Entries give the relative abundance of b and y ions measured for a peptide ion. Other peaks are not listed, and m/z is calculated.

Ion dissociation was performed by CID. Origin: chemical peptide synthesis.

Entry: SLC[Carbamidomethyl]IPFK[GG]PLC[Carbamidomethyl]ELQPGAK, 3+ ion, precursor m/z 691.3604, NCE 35
MZ: 201.123 relInt: 100 ann: b2
MZ: 361.154 relInt: 1700 ann: b3
MZ: 372.224 relInt: 600 ann: y4
MZ: 451.724 relInt: 200 ann: y8^2
MZ: 474.238 relInt: 1500 ann: b4
MZ: 500.283 relInt: 200 ann: y5
MZ: 556.792 relInt: 800 ann: y10^2
MZ: 571.291 relInt: 100 ann: b5
MZ: 613.367 relInt: 400 ann: y6
MZ: 665.836 relInt: 400 ann: b10^2
MZ: 677.861 relInt: 400 ann: y11^2
MZ: 730.357 relInt: 200 ann: b11^2
MZ: 742.409 relInt: 400 ann: y7
MZ: 751.395 relInt: 300 ann: y12^2
MZ: 799.922 relInt: 10000 ann: y13^2
MZ: 850.929 relInt: 400 ann: b13^2
MZ: 856.464 relInt: 1801 ann: y14^2
MZ: 902.440 relInt: 400 ann: y8
MZ: 927.966 relInt: 400 ann: b15^2
MZ: 936.479 relInt: 5000 ann: y15^2
MZ: 960.497 relInt: 300 ann: b7
MZ: 963.484 relInt: 200 ann: b16^2
MZ: 1112.577 relInt: 300 ann: y10

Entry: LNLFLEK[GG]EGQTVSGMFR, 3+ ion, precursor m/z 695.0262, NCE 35
MZ: 227.118 relInt: 200 ann: y3^2
MZ: 228.134 relInt: 1300 ann: b2
MZ: 322.187 relInt: 400 ann: y2
MZ: 341.218 relInt: 1200 ann: b3
MZ: 399.202 relInt: 300 ann: y7^2
MZ: 453.228 relInt: 600 ann: y3
MZ: 463.232 relInt: 300 ann: y8^2
MZ: 486.779 relInt: 200 ann: b7^2
MZ: 488.287 relInt: 1200 ann: b4
MZ: 491.742 relInt: 200 ann: y9^2
MZ: 510.249 relInt: 3000 ann: y4
MZ: 551.301 relInt: 400 ann: b8^2
MZ: 556.264 relInt: 700 ann: y10^2
MZ: 579.811 relInt: 400 ann: b9^2
MZ: 597.281 relInt: 10000 ann: y5
MZ: 601.371 relInt: 1700 ann: b5
MZ: 643.841 relInt: 1300 ann: b10^2
MZ: 677.333 relInt: 7002 ann: y11^2
MZ: 696.350 relInt: 100 ann: y6
MZ: 730.413 relInt: 3000 ann: b6
MZ: 741.854 relInt: 3101 ann: y12^2
MZ: 743.899 relInt: 1200 ann: b12^2
MZ: 787.415 relInt: 1801 ann: b13^2
MZ: 797.397 relInt: 2600 ann: y7
MZ: 798.396 relInt: 6602 ann: y13^2
MZ: 815.925 relInt: 200 ann: b14^2
MZ: 871.930 relInt: 5601 ann: y14^2
MZ: 881.446 relInt: 300 ann: b15^2
MZ: 925.456 relInt: 400 ann: y8
MZ: 928.472 relInt: 5098 ann: y15^2
MZ: 954.980 relInt: 200 ann: b16^2
MZ: 972.551 relInt: 800 ann: b7
MZ: 982.477 relInt: 700 ann: y9
MZ: 985.494 relInt: 700 ann: y16^2
MZ: 1101.594 relInt: 700 ann: b8
MZ: 1111.520 relInt: 200 ann: y10
MZ: 1158.615 relInt: 300 ann: b9
MZ: 1286.674 relInt: 100 ann: b10

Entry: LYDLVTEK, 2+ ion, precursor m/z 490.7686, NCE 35
MZ: 276.155 relInt: 200 ann: y2
MZ: 277.155 relInt: 2200 ann: b2
MZ: 377.203 relInt: 1000 ann: y3
MZ: 392.182 relInt: 1200 ann: b3
MZ: 434.227 relInt: 800 ann: y7^2
MZ: 476.271 relInt: 900 ann: y4
MZ: 505.266 relInt: 200 ann: b4
MZ: 589.356 relInt: 1100 ann: y5
MZ: 604.334 relInt: 400 ann: b5
MZ: 704.383 relInt: 10000 ann: y6
MZ: 705.382 relInt: 3101 ann: b6
MZ: 867.446 relInt: 1100 ann: y7

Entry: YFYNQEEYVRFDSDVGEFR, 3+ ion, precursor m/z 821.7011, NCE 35
MZ: 311.139 relInt: 900 ann: b2
MZ: 322.187 relInt: 400 ann: y2
MZ: 462.707 relInt: 100 ann: y8^2
MZ: 474.202 relInt: 300 ann: b3
MZ: 508.251 relInt: 600 ann: y4
MZ: 536.241 relInt: 200 ann: y9^2
MZ: 588.245 relInt: 400 ann: b4
MZ: 607.320 relInt: 700 ann: y5
MZ: 614.291 relInt: 1600 ann: y10^2
MZ: 663.826 relInt: 700 ann: y11^2
MZ: 696.815 relInt: 400 ann: b10^2
MZ: 716.304 relInt: 500 ann: b5
MZ: 722.347 relInt: 500 ann: y6
MZ: 745.357 relInt: 900 ann: y12^2
MZ: 770.349 relInt: 300 ann: b11^2
MZ: 809.379 relInt: 1500 ann: y7
MZ: 827.862 relInt: 200 ann: b12^2
MZ: 845.346 relInt: 200 ann: b6
MZ: 871.378 relInt: 200 ann: b13^2
MZ: 874.400 relInt: 2000 ann: y14^2
MZ: 924.406 relInt: 300 ann: y8
MZ: 928.892 relInt: 400 ann: b14^2
MZ: 938.429 relInt: 1600 ann: y15^2
MZ: 978.426 relInt: 500 ann: b15^2
MZ: 995.451 relInt: 3999 ann: y16^2
MZ: 1006.937 relInt: 200 ann: b16^2
MZ: 1071.474 relInt: 600 ann: y9
MZ: 1076.982 relInt: 10000 ann: y17^2
MZ: 1144.992 relInt: 300 ann: b18^2
MZ: 1150.516 relInt: 700 ann: y18^2
MZ: 1236.521 relInt: 300 ann: b9

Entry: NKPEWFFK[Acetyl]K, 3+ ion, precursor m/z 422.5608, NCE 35
MZ: 147.113 relInt: 300 ann: y1
MZ: 159.113 relInt: 500 ann: y2^2
MZ: 232.647 relInt: 1000 ann: y3^2
MZ: 243.145 relInt: 300 ann: b2
MZ: 306.181 relInt: 5601 ann: y4^2
MZ: 317.218 relInt: 800 ann: y2
MZ: 328.164 relInt: 3999 ann: b5^2
MZ: 399.221 relInt: 1400 ann: y5^2
MZ: 401.698 relInt: 5400 ann: b6^2
MZ: 463.742 relInt: 100 ann: y6^2
MZ: 464.287 relInt: 10000 ann: y3
MZ: 469.241 relInt: 1500 ann: b4
MZ: 475.232 relInt: 400 ann: b7^2
MZ: 512.269 relInt: 1300 ann: y7^2
MZ: 560.285 relInt: 700 ann: b8^2
MZ: 576.316 relInt: 800 ann: y8^2
MZ: 611.355 relInt: 3799 ann: y4
MZ: 655.320 relInt: 3000 ann: b5
MZ: 797.434 relInt: 100 ann: y5
MZ: 802.388 relInt: 300 ann: b6

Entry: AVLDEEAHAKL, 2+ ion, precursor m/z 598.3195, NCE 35
MZ: 171.113 relInt: 200 ann: b2
MZ: 260.197 relInt: 800 ann: y2
MZ: 284.197 relInt: 500 ann: b3
MZ: 331.234 relInt: 1000 ann: y3
MZ: 399.224 relInt: 1000 ann: b4
MZ: 456.725 relInt: 900 ann: y8^2
MZ: 468.293 relInt: 1200 ann: y4
MZ: 513.267 relInt: 10000 ann: y9^2
MZ: 528.266 relInt: 400 ann: b5
MZ: 532.772 relInt: 3000 ann: b10^2
MZ: 539.330 relInt: 1300 ann: y5
MZ: 562.801 relInt: 900 ann: y10^2
MZ: 657.309 relInt: 500 ann: b6
MZ: 668.373 relInt: 1300 ann: y6
MZ: 728.346 relInt: 600 ann: b7
MZ: 797.415 relInt: 2200 ann: y7
MZ: 865.405 relInt: 1801 ann: b8
MZ: 912.442 relInt: 3899 ann: y8
MZ: 936.442 relInt: 1899 ann: b9
MZ: 1025.526 relInt: 3999 ann: y9
MZ: 1064.537 relInt: 300 ann: b10

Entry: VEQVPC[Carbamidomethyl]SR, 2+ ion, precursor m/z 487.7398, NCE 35
MZ: 229.118 relInt: 1300 ann: b2
MZ: 260.121 relInt: 700 ann: y4^2
MZ: 357.177 relInt: 2700 ann: b3
MZ: 373.684 relInt: 1801 ann: y6^2
MZ: 422.182 relInt: 200 ann: y3
MZ: 438.206 relInt: 600 ann: y7^2
MZ: 456.245 relInt: 4600 ann: b4
MZ: 519.234 relInt: 10000 ann: y4
MZ: 618.303 relInt: 2100 ann: y5
MZ: 746.361 relInt: 2900 ann: y6

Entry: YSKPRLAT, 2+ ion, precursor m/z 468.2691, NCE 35
MZ: 251.103 relInt: 723 ann: b2
MZ: 343.221 relInt: 3252 ann: y6^2
MZ: 373.221 relInt: 241 ann: b6^2
MZ: 379.198 relInt: 482 ann: b3
MZ: 386.737 relInt: 2048 ann: y7^2
MZ: 408.740 relInt: 2169 ann: b7^2
MZ: 460.288 relInt: 6987 ann: y4
MZ: 557.341 relInt: 10000 ann: y5
MZ: 685.436 relInt: 1687 ann: y6
MZ: 772.468 relInt: 602 ann: y7
MZ: 816.473 relInt: 361 ann: b7

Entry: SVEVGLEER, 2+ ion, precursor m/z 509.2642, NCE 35
MZ: 175.119 relInt: 200 ann: y1
MZ: 187.108 relInt: 3000 ann: b2
MZ: 304.162 relInt: 1000 ann: y2
MZ: 316.150 relInt: 3501 ann: b3
MZ: 415.219 relInt: 4099 ann: b4
MZ: 416.214 relInt: 3601 ann: y7^2
MZ: 433.204 relInt: 2800 ann: y3
MZ: 465.748 relInt: 100 ann: y8^2
MZ: 472.240 relInt: 900 ann: b5
MZ: 546.288 relInt: 1700 ann: y4
MZ: 585.324 relInt: 1100 ann: b6
MZ: 603.310 relInt: 10000 ann: y5
MZ: 702.378 relInt: 5498 ann: y6
MZ: 714.367 relInt: 500 ann: b7
MZ: 831.421 relInt: 10000 ann: y7
MZ: 843.409 relInt: 300 ann: b8

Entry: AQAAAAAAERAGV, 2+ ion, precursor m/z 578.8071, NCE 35
MZ: 175.108 relInt: 1000 ann: y2
MZ: 200.103 relInt: 1300 ann: b2
MZ: 246.145 relInt: 1000 ann: y3
MZ: 271.140 relInt: 1600 ann: b3
MZ: 301.666 relInt: 200 ann: y6^2
MZ: 337.185 relInt: 300 ann: y7^2
MZ: 342.177 relInt: 1500 ann: b4
MZ: 402.246 relInt: 3301 ann: y4
MZ: 408.222 relInt: 400 ann: y9^2
MZ: 413.214 relInt: 3201 ann: b5
MZ: 443.741 relInt: 400 ann: y10^2
MZ: 456.238 relInt: 5400 ann: b10^2
MZ: 479.259 relInt: 700 ann: y11^2
MZ: 484.251 relInt: 4700 ann: b6
MZ: 491.757 relInt: 6699 ann: b11^2
MZ: 520.268 relInt: 10000 ann: b12^2
MZ: 531.289 relInt: 5000 ann: y5
MZ: 543.289 relInt: 1000 ann: y12^2
MZ: 555.289 relInt: 4199 ann: b7
MZ: 602.326 relInt: 6401 ann: y6
MZ: 626.326 relInt: 3000 ann: b8
MZ: 673.363 relInt: 7002 ann: y7
MZ: 744.400 relInt: 6299 ann: y8
MZ: 755.368 relInt: 2600 ann: b9
MZ: 815.437 relInt: 3899 ann: y9
MZ: 886.474 relInt: 2300 ann: y10
MZ: 911.469 relInt: 3999 ann: b10
MZ: 957.511 relInt: 3701 ann: y11
MZ: 982.506 relInt: 1801 ann: b11
MZ: 1039.528 relInt: 500 ann: b12

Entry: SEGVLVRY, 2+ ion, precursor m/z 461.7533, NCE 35
MZ: 182.081 relInt: 800 ann: y1
MZ: 217.082 relInt: 3201 ann: b2
MZ: 274.103 relInt: 1100 ann: b3
MZ: 275.671 relInt: 100 ann: y4^2
MZ: 338.182 relInt: 2100 ann: y2
MZ: 353.716 relInt: 200 ann: y6^2
MZ: 371.216 relInt: 700 ann: b7^2
MZ: 373.172 relInt: 4600 ann: b4
MZ: 418.237 relInt: 100 ann: y7^2
MZ: 437.251 relInt: 3201 ann: y3
MZ: 486.256 relInt: 1500 ann: b5
MZ: 550.335 relInt: 10000 ann: y4
MZ: 585.324 relInt: 1000 ann: b6
MZ: 649.403 relInt: 600 ann: y5
MZ: 706.425 relInt: 7700 ann: y6
MZ: 741.425 relInt: 1700 ann: b7